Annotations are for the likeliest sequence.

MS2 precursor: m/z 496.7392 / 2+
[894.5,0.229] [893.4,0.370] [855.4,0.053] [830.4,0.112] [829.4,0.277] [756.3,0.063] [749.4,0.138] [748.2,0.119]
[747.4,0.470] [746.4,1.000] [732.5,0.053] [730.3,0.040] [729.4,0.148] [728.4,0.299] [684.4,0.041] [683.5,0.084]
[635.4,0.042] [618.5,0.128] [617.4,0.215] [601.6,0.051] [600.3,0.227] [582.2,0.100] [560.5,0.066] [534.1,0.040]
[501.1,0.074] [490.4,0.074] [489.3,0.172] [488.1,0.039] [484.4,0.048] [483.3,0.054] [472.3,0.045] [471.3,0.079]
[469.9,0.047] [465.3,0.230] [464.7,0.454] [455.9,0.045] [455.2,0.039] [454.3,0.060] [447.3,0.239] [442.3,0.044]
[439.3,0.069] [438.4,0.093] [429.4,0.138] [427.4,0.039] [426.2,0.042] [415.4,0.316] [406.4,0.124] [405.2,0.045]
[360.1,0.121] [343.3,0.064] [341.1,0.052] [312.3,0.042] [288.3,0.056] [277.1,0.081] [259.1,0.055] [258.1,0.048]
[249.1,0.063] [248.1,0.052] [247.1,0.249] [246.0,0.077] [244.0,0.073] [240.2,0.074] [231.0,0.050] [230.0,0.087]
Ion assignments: 246.0 y2; 247.1 b2; 343.3 y3-17; 360.1 y3; 438.4 y7-18^2; 447.3 y7^2; 471.3 y4-18; 489.3 y4; 490.4 y4 13C; 600.3 y5-17; 617.4 y5; 728.4 y6-18; 729.4 y6-18 13C; 746.4 y6; 829.4 b7-17; 830.4 b7-17 13C; 893.4 y7; 894.5 y7 13C
Leading candidate: VM[+15.9949]EQENVK (99%)
Chemical formula: C40H69N11O16S
Calculated mass: 991.4644 Da
Precursor error: -0.6 ppm
Intensity explained: 49%
Bonds covered: 6 of 7
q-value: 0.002
Observed mass: 991.464 Da

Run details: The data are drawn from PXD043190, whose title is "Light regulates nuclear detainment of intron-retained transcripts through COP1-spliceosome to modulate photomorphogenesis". Sample origin: Arabidopsis thaliana. Experimental condition: genotype: DCS6 overexpression (YFP tag); treatment: immunoprecipitation bait DCS6 (YFP tag). Protease for the digest: trypsin. Fragmentation was carried out by HCD, with Orbitrap Fusion as the instrument. Fragment m/z values are accurate only to about 0.5.